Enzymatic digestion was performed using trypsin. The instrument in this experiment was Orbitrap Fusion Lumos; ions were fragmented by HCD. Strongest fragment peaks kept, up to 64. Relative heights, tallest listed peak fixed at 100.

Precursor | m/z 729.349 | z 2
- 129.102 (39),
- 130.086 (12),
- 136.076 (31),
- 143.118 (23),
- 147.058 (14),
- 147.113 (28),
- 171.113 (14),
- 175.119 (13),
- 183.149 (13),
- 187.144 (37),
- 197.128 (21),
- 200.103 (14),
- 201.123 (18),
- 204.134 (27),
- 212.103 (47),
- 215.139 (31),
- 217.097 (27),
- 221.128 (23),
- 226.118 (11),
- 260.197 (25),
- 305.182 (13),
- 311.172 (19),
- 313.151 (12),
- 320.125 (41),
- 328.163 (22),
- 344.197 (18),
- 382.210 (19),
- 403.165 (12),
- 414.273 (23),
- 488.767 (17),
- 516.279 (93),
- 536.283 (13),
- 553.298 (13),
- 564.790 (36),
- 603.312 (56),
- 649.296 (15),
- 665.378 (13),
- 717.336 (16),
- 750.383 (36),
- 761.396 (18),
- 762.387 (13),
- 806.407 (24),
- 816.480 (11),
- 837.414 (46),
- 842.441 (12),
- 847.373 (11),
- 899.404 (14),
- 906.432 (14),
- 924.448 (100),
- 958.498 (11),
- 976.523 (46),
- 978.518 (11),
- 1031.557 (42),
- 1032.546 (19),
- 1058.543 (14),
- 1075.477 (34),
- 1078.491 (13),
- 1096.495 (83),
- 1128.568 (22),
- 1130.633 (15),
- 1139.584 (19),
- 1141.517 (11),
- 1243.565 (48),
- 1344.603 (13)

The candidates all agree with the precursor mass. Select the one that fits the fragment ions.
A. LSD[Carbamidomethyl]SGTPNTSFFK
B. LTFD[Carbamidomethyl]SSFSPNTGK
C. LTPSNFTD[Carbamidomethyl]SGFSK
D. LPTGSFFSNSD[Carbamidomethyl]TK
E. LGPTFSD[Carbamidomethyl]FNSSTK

The answer is B.

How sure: 90%
Peaks accounted for: y9 924.448, y5 516.279, y10 1096.495, y6 603.312, y11 1243.565, internal PN 212.103, y8 837.414, internal FD[Carbamidomethyl] 320.125, y1-H2O 129.102, a2 187.144, y7 750.383, b2 215.139, y1 147.113, y2 204.134, b2-H2O 197.128, b3-H2O 344.197, y9-H2O 906.432, y3 305.182, y12 1344.603, y10-H2O 1078.491, y1-NH3 130.086, internal PNT 313.151